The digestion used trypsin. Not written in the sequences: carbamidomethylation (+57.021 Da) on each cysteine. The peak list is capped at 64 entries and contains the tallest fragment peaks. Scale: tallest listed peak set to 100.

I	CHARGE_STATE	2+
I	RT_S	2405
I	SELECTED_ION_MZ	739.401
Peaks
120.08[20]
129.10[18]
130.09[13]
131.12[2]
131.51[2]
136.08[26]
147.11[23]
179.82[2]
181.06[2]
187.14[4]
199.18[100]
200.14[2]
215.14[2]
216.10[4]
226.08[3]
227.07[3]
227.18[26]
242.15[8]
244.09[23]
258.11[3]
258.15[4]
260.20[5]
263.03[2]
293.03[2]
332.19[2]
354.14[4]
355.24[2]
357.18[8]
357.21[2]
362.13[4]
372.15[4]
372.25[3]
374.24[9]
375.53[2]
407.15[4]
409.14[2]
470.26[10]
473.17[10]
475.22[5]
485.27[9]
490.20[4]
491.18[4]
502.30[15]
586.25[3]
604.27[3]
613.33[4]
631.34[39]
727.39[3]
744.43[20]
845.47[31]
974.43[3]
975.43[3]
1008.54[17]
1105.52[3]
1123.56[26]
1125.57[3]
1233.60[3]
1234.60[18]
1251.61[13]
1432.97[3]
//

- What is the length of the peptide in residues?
  Peptide length = 12 residues.

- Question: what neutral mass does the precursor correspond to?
  Result 1476.787 Da; calc: (m/z − 1.00728) × 2.

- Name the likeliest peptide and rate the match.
  1. LIQDYTIEQNIK (high, 99%)

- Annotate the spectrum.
  199.18 (a2); 631.34 (y5); 845.47 (y7); 136.08 (imm. Y); 1123.56 (y9); 227.18 (b2); 147.11 (y1); 244.09 (int. QD); 744.43 (y6); 1234.60 (y10-NH3); 129.10 (y1-H2O); 1008.54 (y8); 502.30 (y4); 1251.61 (y10); 130.09 (y1-NH3); 470.26 (b4); 374.24 (y3); 485.27 (y4-NH3); 242.15 (int. IQ); 357.18 (int. IQD); 260.20 (y2); 354.14 (int. EQN-H2O); 613.33 (y5-H2O); 216.10 (int. QD-CO); 372.15 (int. EQN); 187.14 (int. TI-CO); 1233.60 (y10-H2O); 258.11 (int. EQ); 727.39 (y6-NH3); 357.21 (y3-NH3); 215.14 (int. TI); 355.24 (b3)

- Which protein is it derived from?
  ABC transporter ATP-binding protein (EGW01_04955, A0A2A6T1R5, Helicobacter pylori), residues 93 to 104; number of other genes with the same peptide: 25.

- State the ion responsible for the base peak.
  Peak at m/z 199.18, assigned a2: the first 2 residues (LI), charge 1+, minus CO.

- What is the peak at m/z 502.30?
  m/z 502.30 is y4: the last 4 residues (QNIK), charge 1+.

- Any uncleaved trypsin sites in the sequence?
  None were missed.